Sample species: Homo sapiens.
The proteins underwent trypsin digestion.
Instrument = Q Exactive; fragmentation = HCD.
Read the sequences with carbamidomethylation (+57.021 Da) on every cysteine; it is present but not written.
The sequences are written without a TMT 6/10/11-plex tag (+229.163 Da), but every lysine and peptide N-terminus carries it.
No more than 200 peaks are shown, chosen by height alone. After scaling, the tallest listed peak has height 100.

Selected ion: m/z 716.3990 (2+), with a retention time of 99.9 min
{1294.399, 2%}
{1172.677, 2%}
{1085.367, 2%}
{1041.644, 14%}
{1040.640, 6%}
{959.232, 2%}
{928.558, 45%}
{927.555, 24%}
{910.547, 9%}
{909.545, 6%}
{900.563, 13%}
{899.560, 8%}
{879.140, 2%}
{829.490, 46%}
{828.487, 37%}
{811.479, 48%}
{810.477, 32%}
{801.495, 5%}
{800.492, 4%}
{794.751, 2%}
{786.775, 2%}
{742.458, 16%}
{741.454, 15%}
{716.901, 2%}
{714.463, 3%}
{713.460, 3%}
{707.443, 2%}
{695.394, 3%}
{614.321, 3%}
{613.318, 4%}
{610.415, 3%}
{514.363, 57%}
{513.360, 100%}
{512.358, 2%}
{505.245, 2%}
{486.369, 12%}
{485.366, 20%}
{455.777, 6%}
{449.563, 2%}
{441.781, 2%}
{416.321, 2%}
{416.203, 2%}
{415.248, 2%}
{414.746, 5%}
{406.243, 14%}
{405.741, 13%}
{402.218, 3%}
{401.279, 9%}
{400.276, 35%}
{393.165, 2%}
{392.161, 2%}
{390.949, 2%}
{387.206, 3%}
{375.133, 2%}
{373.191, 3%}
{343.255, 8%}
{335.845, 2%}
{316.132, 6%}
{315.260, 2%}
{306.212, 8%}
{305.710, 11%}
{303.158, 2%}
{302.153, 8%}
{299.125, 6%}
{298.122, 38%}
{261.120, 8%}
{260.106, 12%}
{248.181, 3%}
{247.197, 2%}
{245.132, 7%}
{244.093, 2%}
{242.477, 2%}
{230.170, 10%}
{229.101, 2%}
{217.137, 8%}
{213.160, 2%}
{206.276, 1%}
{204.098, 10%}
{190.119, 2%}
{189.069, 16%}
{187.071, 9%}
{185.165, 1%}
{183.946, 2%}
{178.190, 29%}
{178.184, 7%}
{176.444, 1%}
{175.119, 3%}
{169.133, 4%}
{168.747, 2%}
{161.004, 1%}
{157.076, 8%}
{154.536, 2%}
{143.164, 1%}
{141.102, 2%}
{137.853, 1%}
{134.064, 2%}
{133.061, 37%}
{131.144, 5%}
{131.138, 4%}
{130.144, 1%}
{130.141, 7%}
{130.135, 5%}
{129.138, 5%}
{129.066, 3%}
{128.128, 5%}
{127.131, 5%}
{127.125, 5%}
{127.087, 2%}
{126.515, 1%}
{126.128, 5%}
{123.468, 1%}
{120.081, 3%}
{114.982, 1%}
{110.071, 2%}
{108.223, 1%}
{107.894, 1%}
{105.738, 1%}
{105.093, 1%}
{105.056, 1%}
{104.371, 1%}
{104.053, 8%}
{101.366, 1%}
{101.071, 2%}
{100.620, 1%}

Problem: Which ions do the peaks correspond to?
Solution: int. GA-CO = 101.071, imm M = 104.053, imm M iso1 = 105.056, tag reporter = 126.128, tag reporter = 127.125, tag reporter = 127.131, tag reporter = 128.128, int. GA = 129.066, tag reporter = 129.138, tag reporter = 130.135, tag reporter = 130.141, tag reporter = 130.144, tag reporter = 131.138, tag reporter = 131.144, y(1) = 133.061, y(1) iso1 = 134.064, int. VL-CO = 185.165, y(2)-NH3 = 187.071, int. MG = 189.069, y(2) = 204.098, int. VL = 213.160, int. LM-CO = 217.137, int. PM = 229.101, cleaved tag = 230.170, y(3)-NH3 = 244.093, int. LM = 245.132, int. MGA = 260.106, y(3) = 261.120, int. PMS-H2O = 298.122, int. PMS-H2O iso1 = 299.125, int. LMG = 302.153, int. LMG iso1 = 303.158, a(1) = 315.260, int. PMS = 316.132, b(1) = 343.255, int. LMGA = 373.191, y(4)-NH3 = 375.133, y(4) = 392.161, b(2) = 400.276, b(2) iso1 = 401.279, a(3) = 485.366, a(3) iso1 = 486.369, y(5) = 505.245, b(3) = 513.360, b(3) iso1 = 514.363, b(4) = 610.415, a(5) = 713.460, b(5) = 741.454, a(6) = 800.492, b(6)-H2O = 810.477, b(6) = 828.487, a(7) = 899.560, b(7)-H2O = 909.545, b(7) = 927.555, b(8) = 1040.640

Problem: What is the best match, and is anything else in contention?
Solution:
1) LGIPMSVLMGAN [99%]